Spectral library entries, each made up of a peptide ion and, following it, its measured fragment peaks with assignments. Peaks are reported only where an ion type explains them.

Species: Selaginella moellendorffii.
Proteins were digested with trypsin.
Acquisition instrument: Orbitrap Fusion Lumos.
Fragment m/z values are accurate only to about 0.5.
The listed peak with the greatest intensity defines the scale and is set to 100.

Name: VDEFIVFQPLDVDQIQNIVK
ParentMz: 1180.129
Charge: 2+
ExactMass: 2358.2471
msms:
  604.43: 10  # b5
  703.53: 7  # b6
  842.78: 4  # y7
  850.66: 13  # b7
  851.66: 6  # b7 13C
  957.81: 7  # y8
  960.74: 4  # b8-H2O
  961.69: 6  # b8-NH3
  978.73: 21  # b8
  979.77: 12  # b8 13C
  1056.79: 7  # y9
  1285.07: 4  # y11
  1285.98: 4  # b11-H2O
  1364.12: 4  # y12-H2O
  1382.03: 100  # y12
  1383.04: 68  # y12 13C
  1493.05: 16  # y13-NH3
  1494.07: 12  # y13-NH3 13C
  1510.16: 22  # y13
  1511.20: 17  # y13 13C
  1657.22: 27  # y14
  1658.19: 16  # y14 13C
  1756.27: 14  # y15
  1757.24: 10  # y15 13C
ID confidence: very strong, 99%

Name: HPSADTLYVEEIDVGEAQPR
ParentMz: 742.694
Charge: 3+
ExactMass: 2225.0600
msms:
  272.21: 14  # y2
  400.35: 13  # y3
  471.39: 8  # y4
  600.59: 13  # y5
  622.10: 17  # y11^2 or b11^2
  657.43: 36  # y6
  658.36: 17  # y6 13C
  678.62: 31  # b12^2
  756.44: 9  # y7
  785.75: 41  # b14^2
  814.34: 22  # b15^2
  871.64: 22  # y8
  872.76: 6  # y8 13C
  878.83: 27  # b16^2
  885.71: 10  # b8
  886.63: 6  # b8 13C
  914.35: 73  # b17^2
  969.31: 12  # b18-H2O^2
  978.36: 100  # b18^2
  984.67: 26  # y9 or b9
  1242.89: 9  # y11 or b11
ID confidence: very strong, 99%

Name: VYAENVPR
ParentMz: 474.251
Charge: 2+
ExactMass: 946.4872
msms:
  235.17: 19  # a2
  263.20: 17  # b2
  272.28: 11  # y2
  334.28: 5  # b3
  371.45: 3  # y3
  463.43: 6  # b4
  465.53: 21  # parent-H2O^2
  485.40: 7  # y4
  486.39: 2  # y4 13C
  560.28: 3  # b5-NH3
  614.53: 15  # y5
  615.44: 4  # y5 13C
  659.44: 9  # b6-NH3
  660.52: 3  # b6-NH3 13C
  676.48: 11  # b6
  677.52: 2  # b6 13C
  685.52: 100  # y6
  686.51: 36  # y6 13C
ID confidence: very strong, 99%